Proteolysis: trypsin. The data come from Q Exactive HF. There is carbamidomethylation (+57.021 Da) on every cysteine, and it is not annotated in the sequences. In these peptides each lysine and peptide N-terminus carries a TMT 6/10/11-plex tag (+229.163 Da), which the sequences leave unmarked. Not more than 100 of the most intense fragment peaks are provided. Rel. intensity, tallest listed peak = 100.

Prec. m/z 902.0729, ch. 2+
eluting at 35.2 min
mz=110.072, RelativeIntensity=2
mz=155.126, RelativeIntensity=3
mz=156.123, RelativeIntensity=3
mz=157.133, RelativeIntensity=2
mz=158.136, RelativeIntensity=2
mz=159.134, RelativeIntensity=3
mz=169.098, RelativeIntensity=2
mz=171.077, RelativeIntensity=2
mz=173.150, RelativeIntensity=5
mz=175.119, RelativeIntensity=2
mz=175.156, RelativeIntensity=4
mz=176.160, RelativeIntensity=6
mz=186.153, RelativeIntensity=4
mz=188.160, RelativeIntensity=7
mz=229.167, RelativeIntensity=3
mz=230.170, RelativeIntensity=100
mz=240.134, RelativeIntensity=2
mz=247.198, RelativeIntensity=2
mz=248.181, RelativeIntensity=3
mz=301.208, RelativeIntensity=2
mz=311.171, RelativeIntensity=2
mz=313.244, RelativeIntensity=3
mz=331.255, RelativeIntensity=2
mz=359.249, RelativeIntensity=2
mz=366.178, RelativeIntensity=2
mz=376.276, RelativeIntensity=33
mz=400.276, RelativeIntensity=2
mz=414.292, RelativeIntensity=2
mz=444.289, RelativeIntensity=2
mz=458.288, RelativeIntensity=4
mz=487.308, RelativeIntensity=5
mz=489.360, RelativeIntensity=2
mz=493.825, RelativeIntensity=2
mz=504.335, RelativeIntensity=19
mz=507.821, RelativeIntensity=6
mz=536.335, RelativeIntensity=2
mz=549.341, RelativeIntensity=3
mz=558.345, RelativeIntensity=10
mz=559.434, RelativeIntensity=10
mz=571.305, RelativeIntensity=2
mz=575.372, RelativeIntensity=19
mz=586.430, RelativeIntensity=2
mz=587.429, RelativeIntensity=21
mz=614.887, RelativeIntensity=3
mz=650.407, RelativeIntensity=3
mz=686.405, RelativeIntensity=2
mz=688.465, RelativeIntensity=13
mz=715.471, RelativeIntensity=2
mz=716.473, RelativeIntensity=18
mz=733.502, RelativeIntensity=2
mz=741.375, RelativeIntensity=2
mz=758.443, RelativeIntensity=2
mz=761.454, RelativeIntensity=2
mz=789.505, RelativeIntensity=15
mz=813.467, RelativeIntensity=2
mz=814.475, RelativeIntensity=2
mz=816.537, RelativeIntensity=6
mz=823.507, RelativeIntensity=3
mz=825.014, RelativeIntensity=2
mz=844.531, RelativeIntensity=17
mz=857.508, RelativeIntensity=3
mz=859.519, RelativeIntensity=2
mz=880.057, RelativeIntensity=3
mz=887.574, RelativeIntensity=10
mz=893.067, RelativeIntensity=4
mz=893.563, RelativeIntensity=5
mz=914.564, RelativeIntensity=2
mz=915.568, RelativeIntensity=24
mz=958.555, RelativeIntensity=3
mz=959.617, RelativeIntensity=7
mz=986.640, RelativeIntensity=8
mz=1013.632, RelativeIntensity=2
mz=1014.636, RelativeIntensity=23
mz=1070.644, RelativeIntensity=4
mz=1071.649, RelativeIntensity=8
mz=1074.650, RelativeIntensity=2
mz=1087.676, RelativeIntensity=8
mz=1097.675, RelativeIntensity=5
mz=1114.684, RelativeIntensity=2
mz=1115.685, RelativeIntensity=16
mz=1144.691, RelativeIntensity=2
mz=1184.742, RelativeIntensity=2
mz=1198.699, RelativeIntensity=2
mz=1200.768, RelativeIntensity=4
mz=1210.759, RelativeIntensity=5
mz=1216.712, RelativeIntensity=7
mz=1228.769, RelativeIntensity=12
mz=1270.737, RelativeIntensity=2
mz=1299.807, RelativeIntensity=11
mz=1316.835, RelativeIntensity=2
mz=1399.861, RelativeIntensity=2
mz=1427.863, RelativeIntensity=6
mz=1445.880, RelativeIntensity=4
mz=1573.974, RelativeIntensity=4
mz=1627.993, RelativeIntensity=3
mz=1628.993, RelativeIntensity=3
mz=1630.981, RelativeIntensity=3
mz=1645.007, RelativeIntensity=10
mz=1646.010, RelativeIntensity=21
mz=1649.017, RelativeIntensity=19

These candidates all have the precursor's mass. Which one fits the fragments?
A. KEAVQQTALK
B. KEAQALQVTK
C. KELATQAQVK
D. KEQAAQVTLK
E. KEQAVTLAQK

Select E (KEQAVTLAQK). Counting the matched b and y ions gives 10 for A, 7 for B, 6 for C, 11 for D and 20 for E.

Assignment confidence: near certain
Annotated peaks: {"230.170": "whole tag", "376.276": "y1", "915.568": "b4", "1014.636": "b5", "587.429": "b1", "504.335": "y2", "575.372": "y3", "716.473": "b2", "844.531": "b3", "1115.685": "b6", "789.505": "y5", "1228.769": "b7", "1299.807": "b8", "887.574": "a4", "559.434": "a1", "558.345": "b6(2+)", "986.640": "a5", "1087.676": "y8", "1216.712": "y9", "959.617": "y7", "507.821": "b5(2+)", "816.537": "a3", "1427.863": "b9", "1097.675": "b6-18", "893.563": "prec-17(2+)", "1210.759": "b7-18", "487.308": "y2-17", "1070.644": "y8-17", "1200.768": "a7", "893.067": "prec-18(2+)", "614.887": "b7(2+)", "549.341": "b6-18(2+)", "650.407": "b8(2+)", "1399.861": "a9", "1198.699": "y9-18", "359.249": "y1-17"}